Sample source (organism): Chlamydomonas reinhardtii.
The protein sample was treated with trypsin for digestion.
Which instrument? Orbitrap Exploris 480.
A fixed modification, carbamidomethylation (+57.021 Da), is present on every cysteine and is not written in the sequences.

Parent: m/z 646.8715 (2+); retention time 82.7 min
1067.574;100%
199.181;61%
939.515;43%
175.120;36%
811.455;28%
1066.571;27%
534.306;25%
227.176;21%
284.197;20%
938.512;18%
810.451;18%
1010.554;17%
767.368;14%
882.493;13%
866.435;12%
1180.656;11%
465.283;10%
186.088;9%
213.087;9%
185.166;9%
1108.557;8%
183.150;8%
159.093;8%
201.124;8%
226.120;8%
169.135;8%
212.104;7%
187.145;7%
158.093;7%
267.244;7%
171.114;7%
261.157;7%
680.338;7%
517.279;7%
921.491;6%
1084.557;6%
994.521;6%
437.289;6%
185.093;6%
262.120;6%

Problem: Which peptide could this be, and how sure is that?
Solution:
- LLGAGAYLPYVR (99%)

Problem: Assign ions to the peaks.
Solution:
y1+ 175.120
y4+ 534.306
y6+ 810.451
y8+ 938.512
y10+ 1066.571
b2+ 227.176
b3+ 284.197
y1-NH3+ 158.093
y4-NH3+ 517.279
y8-NH3+ 921.491
b6-H2O+ 465.283
a2+ 199.181
internal GAG 186.088

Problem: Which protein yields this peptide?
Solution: Palmitoyl-protein thioesterase 1 (CHLRE_16g678213v5, A0A2K3CVV7), residues 190 to 201.

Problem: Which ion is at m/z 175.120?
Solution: The peak at m/z 175.120 is y1+: the last residue (R), charge 1+.

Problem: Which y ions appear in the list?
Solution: y1, y4, y6, y8 and y10.

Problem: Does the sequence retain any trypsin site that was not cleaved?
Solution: Count: 0.